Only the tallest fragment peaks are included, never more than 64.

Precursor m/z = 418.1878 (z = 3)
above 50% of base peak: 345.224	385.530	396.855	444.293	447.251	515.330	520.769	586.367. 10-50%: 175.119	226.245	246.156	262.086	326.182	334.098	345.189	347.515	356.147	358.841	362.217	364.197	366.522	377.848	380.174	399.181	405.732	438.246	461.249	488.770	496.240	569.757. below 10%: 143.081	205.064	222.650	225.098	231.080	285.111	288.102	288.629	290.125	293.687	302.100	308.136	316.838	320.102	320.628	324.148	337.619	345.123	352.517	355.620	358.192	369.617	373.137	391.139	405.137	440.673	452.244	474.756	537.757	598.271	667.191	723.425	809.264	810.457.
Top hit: GGM[Oxidation]T[Phospho]SHAAVVAR
Probability: 80%
Alternative assignments: GGM[Oxidation]TS[Phospho]HAAVVAR (confidence 20%)
The peaks do not settle the modification site.
Precursor neutral mass: 1251.542 Da
Annotated peaks for the first candidate: int AA 143.081, y1 175.119, int GM[Oxidation] 205.064, y4++ 222.650, int SH 225.098, y2 246.156, b3 262.086, b6-H3PO4++ 285.111, y6++ 293.687, b7-H3PO4++ 320.628, b6++ 334.098, b4-H3PO4 345.123, y3 345.224, b8-H3PO4++ 356.147, y7++ 362.217, b7++ 369.617, y10+++ 380.174, precursor-H3PO4+++ 385.530, precursor-CH4SO+++ 396.855, y11+++ 399.181, b8++ 405.137, y8++ 405.732, y4 444.293, y9-H3PO4++ 447.251, y9++ 496.240, y5 515.330, y10-H3PO4++ 520.769, y10-CH4SO++ 537.757, y10++ 569.757, y6 586.367, y11++ 598.271, b6 667.191, y7 723.425, b8 809.264, y8 810.457

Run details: Sample origin: Arabidopsis thaliana. Experimental condition: strain: Col-0; genotype: wild type; material: shoot; treatment: abscisic acid (ABA); dose: 50 µM; time: 90 min; extract: phosphopeptide enrichment (HAMMOC). The digesting enzyme was trypsin. Instrument: Q Exactive, HCD.